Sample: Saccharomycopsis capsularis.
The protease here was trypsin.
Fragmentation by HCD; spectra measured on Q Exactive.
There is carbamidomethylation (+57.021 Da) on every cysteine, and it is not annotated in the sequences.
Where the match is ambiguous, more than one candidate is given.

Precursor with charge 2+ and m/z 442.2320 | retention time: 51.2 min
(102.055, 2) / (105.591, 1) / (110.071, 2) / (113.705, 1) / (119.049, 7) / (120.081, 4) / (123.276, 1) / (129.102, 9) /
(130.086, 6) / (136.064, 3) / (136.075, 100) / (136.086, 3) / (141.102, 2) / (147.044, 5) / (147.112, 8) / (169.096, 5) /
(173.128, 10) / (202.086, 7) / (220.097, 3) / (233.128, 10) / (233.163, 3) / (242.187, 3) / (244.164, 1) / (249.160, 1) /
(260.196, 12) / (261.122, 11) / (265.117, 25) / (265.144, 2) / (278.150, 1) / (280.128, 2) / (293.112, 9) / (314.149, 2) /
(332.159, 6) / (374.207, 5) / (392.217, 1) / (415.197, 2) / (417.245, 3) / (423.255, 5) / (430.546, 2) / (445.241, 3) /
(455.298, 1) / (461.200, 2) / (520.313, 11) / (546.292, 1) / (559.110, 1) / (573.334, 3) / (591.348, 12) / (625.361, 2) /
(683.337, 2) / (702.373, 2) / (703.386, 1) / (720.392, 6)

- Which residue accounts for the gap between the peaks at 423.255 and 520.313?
  With a residue mass of 97.053, proline (P) matches the gap of 97.058.

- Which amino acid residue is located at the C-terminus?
  Lysine, i.e. K.

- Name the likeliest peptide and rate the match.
  #1 YEAPYLK (confidence 0.99)

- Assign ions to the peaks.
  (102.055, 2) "imm(E)" / (105.591, 1) "n/a" / (110.071, 2) "n/a" / (113.705, 1) "n/a" / (119.049, 7) "n/a" / (120.081, 4) "n/a" / (123.276, 1) "n/a" / (129.102, 9) "y1-H2O" /
(130.086, 6) "y1-NH3" / (136.064, 3) "n/a" / (136.075, 100) "imm(Y)" / (136.086, 3) "n/a" / (141.102, 2) "internal AP-CO" / (147.044, 5) "n/a" / (147.112, 8) "y1" / (169.096, 5) "internal AP" /
(173.128, 10) "n/a" / (202.086, 7) "n/a" / (220.097, 3) "n/a" / (233.128, 10) "internal PY-CO" / (233.163, 3) "n/a" / (242.187, 3) "y2-H2O" / (244.164, 1) "n/a" / (249.160, 1) "n/a" /
(260.196, 12) "y2" / (261.122, 11) "internal PY" / (265.117, 25) "a2" / (265.144, 2) "n/a" / (278.150, 1) "n/a" / (280.128, 2) "n/a" / (293.112, 9) "b2" / (314.149, 2) "n/a" /
(332.159, 6) "internal APY" / (374.207, 5) "internal PYL" / (392.217, 1) "n/a" / (415.197, 2) "n/a" / (417.245, 3) "n/a" / (423.255, 5) "y3" / (430.546, 2) "n/a" / (445.241, 3) "internal APYL" /
(455.298, 1) "n/a" / (461.200, 2) "b4" / (520.313, 11) "y4" / (546.292, 1) "n/a" / (559.110, 1) "n/a" / (573.334, 3) "n/a" / (591.348, 12) "y5" / (625.361, 2) "n/a" /
(683.337, 2) "n/a" / (702.373, 2) "y6-H2O" / (703.386, 1) "n/a" / (720.392, 6) "y6"

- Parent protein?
  Glutathione S-transferase (DASC09_007790, A0AAV5QFL2, Saccharomycopsis crataegensis), residues 14 to 20.

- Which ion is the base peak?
  The identity of the m/z 136.075 peak is imm(Y): the immonium ion of tyrosine.

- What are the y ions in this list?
  y1, y2, y3, y4, y5 and y6.

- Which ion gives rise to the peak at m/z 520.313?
  m/z 520.313 is identified as y4, representing the last 4 residues (PYLK), charge 1+.